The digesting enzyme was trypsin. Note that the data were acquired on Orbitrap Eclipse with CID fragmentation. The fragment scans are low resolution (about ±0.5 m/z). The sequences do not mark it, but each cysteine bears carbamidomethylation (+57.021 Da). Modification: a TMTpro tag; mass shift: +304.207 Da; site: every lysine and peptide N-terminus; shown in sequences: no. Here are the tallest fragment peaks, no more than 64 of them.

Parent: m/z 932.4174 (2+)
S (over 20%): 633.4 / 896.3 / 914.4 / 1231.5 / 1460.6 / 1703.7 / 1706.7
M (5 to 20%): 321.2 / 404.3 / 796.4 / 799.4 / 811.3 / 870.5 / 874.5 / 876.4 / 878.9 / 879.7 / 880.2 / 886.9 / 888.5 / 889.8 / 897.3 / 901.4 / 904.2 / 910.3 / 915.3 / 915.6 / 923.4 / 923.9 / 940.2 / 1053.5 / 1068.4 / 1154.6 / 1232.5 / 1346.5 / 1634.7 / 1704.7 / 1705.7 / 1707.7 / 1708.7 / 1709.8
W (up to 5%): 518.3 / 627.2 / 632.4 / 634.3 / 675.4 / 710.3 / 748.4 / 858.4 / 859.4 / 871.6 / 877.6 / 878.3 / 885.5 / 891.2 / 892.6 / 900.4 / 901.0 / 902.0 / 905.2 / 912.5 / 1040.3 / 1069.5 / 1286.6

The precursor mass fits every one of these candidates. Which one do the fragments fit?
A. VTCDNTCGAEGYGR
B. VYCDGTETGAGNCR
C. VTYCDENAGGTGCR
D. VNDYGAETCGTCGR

The answer is D. Count of matched b and y ions: 2 for A, 3 for B, 3 for C and 13 for D.

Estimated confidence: 0.99
Annotation:
mz,ion
1231.5,y(11)
633.4,b(3)
1460.6,y(13)
811.3,y(7)
1068.4,y(10)
404.3,b(1)
1053.5,b(7)
1232.5,y(11) M+1
1346.5,y(12)
796.4,b(4)
940.2,y(8)
1154.6,b(8)
518.3,b(2)
634.3,b(3) M+1
1286.6,a(9)
1069.5,y(10) M+1
710.3,y(6)